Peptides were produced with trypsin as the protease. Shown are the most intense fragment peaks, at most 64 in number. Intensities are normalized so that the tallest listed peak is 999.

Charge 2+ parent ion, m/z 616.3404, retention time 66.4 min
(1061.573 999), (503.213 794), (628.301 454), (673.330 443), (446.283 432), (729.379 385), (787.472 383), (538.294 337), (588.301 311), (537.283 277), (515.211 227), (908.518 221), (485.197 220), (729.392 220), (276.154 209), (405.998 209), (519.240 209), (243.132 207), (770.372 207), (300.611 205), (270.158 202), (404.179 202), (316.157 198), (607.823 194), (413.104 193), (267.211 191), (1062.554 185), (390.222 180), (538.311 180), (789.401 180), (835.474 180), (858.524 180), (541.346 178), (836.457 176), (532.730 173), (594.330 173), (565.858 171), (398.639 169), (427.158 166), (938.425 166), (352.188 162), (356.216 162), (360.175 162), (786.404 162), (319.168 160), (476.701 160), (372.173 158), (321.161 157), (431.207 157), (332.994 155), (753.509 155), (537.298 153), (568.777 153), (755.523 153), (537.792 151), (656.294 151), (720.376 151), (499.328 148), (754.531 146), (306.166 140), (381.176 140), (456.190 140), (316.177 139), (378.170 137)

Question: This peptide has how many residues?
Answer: 9 residues.

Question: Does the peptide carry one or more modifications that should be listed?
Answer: Yes, the peptide has carbamidomethylation on the N-terminus.

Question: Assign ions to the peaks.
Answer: y3 at 446.283, prec-NH3^2+ at 607.823, b5 at 673.330, b6 at 786.404, y6 at 835.474, y8 at 1061.573

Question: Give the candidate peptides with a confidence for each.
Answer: (cam)-IPEFELLWK [90%]

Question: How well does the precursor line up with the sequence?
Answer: Calculation gives m/z 616.3397, hence an error of +1.1 ppm.

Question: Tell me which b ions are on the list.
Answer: b5 and b6.

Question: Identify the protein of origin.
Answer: Integrator complex subunit 3 (INTS3, Q68E01), residues 265 to 273.

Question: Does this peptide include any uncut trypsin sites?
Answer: The peptide contains none.